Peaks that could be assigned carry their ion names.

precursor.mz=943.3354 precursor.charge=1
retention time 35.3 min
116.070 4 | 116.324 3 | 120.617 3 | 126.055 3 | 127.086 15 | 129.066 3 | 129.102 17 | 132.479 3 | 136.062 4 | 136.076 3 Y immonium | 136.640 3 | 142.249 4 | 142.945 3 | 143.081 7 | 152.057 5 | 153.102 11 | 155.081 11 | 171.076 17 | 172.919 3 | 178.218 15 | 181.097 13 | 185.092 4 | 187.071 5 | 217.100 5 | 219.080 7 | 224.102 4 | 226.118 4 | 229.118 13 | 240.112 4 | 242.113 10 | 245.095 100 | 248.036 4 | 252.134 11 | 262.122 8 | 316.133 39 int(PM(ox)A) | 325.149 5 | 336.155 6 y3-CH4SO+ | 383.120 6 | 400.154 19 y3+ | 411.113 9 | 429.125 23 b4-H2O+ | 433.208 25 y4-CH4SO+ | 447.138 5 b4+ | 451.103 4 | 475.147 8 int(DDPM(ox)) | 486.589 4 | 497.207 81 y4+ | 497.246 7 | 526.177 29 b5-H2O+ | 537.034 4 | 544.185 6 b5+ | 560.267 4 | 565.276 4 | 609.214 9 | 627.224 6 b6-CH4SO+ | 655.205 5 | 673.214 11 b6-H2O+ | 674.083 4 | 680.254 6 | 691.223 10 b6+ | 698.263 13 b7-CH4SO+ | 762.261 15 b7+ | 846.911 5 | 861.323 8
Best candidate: ESDDPM(ox)AY (99%)
Modified residues: oxidation on M6 | Precursor mass error: +0.5 ppm | Matched intensity: 42% | Bond coverage: 4 of 7 | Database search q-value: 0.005 | Source protein: Endoplasmin (HSP90B1, P14625) | Protein's organism: Homo sapiens | Order not shown by the fragments: E1-D4

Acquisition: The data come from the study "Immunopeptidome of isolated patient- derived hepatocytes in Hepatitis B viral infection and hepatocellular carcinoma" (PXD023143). The sample under study is from Homo sapiens. Was there a digestion step? No, the peptides were measured without protease treatment. MS instrument: Orbitrap Fusion Lumos | fragmentation: HCD.